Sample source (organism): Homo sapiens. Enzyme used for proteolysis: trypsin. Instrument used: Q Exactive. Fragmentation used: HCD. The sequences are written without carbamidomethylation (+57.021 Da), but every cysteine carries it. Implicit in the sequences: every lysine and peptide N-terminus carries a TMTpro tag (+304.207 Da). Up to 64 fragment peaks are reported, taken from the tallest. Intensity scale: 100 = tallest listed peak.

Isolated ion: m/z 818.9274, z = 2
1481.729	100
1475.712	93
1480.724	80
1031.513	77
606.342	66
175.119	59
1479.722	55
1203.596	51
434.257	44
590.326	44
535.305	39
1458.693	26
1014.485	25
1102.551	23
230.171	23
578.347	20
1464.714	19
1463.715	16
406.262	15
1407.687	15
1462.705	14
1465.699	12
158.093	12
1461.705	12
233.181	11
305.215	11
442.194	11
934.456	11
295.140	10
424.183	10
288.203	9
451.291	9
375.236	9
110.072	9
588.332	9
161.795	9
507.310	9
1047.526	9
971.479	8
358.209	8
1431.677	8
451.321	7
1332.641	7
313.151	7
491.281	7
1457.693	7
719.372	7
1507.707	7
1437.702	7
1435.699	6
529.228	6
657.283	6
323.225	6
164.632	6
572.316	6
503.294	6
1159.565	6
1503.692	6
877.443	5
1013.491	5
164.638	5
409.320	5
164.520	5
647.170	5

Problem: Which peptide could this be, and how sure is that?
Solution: ETAPGGTESQSLR, 99%

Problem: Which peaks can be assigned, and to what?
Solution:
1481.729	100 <none>
1475.712	93 <none>
1480.724	80 <none>
1031.513	77 <y(10)>
606.342	66 <b(3)>
175.119	59 <y(1)>
1479.722	55 <none>
1203.596	51 <y(12)>
434.257	44 <b(1)>
590.326	44 <y(5)>
535.305	39 <b(2)>
1458.693	26 <none>
1014.485	25 <y(10)-17>
1102.551	23 <y(11)>
230.171	23 <none>
578.347	20 <a(3)>
1464.714	19 <none>
1463.715	16 <none>
406.262	15 <a(1)>
1407.687	15 <none>
1462.705	14 <none>
1465.699	12 <none>
158.093	12 <y(1)-17>
1461.705	12 <none>
233.181	11 <none>
305.215	11 <intact tag>
442.194	11 <internal PGGTE>
934.456	11 <y(9)>
295.140	10 <none>
424.183	10 <none>
288.203	9 <y(2)>
451.291	9 <none>
375.236	9 <y(3)>
110.072	9 <none>
588.332	9 <b(3)-18>
161.795	9 <none>
507.310	9 <a(2)>
1047.526	9 <b(8)>
971.479	8 <none>
358.209	8 <y(3)-17>
1431.677	8 <none>
451.321	7 <none>
1332.641	7 <none>
313.151	7 <internal PGGT>
491.281	7 <none>
1457.693	7 <none>
719.372	7 <y(6)>
1507.707	7 <none>
1437.702	7 <none>
1435.699	6 <none>
529.228	6 <internal PGGTES>
657.283	6 <none>
323.225	6 <none>
164.632	6 <none>
572.316	6 <y(5)-18>
503.294	6 <y(4)>
1159.565	6 <none>
1503.692	6 <none>
877.443	5 <y(8)>
1013.491	5 <none>
164.638	5 <none>
409.320	5 <none>
164.520	5 <none>
647.170	5 <none>